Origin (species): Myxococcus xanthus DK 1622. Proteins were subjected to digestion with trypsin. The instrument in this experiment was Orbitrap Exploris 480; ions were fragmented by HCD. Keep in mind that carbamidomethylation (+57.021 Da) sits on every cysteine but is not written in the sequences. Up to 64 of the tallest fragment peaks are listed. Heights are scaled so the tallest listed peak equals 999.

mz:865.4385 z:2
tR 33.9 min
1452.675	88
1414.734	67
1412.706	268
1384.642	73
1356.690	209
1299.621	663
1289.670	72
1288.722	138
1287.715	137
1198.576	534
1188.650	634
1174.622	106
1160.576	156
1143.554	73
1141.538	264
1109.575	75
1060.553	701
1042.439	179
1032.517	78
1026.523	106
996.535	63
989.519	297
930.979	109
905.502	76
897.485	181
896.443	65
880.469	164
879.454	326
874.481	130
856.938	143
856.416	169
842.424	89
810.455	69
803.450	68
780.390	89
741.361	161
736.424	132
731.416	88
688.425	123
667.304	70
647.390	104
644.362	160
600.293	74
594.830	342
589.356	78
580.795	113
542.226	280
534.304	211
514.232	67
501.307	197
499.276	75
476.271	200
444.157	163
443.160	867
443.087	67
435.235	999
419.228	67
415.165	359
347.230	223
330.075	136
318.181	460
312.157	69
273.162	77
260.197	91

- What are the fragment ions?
  435.24 (y3 +PYR), 534.30 (y4 +V), 647.39 (y5 +L), 810.46 (y6 +Y), 897.49 (y7 +S), 1026.52 (y8 +E), 1198.58 (y10 +GD), 1299.62 (y11 +T), 1412.71 (y12 +L), 318.18 (b3 +GFI), 856.94 (precursor-NH3 2+)

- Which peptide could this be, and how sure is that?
  GFILTGDESYLVPYR
Certainty: fairly high, 90%
Probably mixed in: DLATHELVPEEWGGDTIMVPVSAK [z=3] - 501.31 (y5), 667.30 (b6), 731.42 (y7), 780.39 (b7), 879.45 (b8), 1174.62 (y12)